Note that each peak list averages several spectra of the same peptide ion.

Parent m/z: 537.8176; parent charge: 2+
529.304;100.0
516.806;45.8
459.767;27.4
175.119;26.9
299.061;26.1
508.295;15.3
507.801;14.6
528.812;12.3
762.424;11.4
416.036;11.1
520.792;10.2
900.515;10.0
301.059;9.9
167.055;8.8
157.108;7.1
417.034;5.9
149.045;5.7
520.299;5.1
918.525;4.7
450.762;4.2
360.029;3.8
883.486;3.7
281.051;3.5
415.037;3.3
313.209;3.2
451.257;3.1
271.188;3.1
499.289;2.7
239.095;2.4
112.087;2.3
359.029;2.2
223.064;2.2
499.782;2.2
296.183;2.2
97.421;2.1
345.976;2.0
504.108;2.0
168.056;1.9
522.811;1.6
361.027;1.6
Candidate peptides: unknown

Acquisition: The origin of the sample is Escherichia coli. MS/MS fragmentation: HCD.